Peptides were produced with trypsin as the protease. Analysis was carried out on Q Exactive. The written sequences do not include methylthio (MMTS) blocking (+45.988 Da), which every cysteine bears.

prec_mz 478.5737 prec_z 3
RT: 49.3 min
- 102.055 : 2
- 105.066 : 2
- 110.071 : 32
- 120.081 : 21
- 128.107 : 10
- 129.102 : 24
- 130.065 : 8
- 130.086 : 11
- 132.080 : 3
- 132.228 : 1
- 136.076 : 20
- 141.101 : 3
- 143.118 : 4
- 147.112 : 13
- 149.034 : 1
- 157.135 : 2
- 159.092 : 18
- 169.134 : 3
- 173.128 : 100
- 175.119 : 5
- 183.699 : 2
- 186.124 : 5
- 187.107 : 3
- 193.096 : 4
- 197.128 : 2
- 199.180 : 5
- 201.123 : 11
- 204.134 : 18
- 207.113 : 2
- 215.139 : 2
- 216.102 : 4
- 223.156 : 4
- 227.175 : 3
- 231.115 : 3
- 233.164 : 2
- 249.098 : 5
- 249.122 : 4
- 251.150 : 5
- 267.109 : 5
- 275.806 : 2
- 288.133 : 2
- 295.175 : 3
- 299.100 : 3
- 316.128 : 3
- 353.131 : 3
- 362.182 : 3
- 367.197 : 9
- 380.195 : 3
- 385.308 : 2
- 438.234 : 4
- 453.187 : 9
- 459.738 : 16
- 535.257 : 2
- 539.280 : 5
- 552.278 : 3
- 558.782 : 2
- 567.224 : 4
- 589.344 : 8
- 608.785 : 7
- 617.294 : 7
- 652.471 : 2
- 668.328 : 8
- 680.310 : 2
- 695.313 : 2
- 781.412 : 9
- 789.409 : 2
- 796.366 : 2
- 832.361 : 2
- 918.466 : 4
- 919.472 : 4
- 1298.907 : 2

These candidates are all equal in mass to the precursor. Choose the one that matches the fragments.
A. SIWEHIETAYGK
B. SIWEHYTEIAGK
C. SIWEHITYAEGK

Option: A; peptide: SIWEHIETAYGK.

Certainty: near certain
Peak annotations: 102.055 (imm E); 110.071 (imm H); 129.102 (y1-H2O); 130.086 (y1-NH3); 136.076 (imm Y); 147.112 (y1); 159.092 (imm W); 173.128 (a2); 186.124 (y2-H2O); 187.107 (y2-NH3); 201.123 (b2); 204.134 (y2); 223.156 (internal-HI-CO); 249.098 (internal-EH-H2O); 251.150 (internal-HI); 267.109 (internal-EH); 288.133 (internal-WE-CO); 316.128 (internal-WE); 362.182 (internal-EHI-H2O); 367.197 (y3); 380.195 (internal-EHI); 438.234 (y4); 453.187 (internal-WEH); 459.738 (y8^2+); 539.280 (y5); 608.785 (y10-NH3^2+); 617.294 (y10^2+); 668.328 (y6); 781.412 (y7); 918.466 (y8); 919.472 (y8 isotope)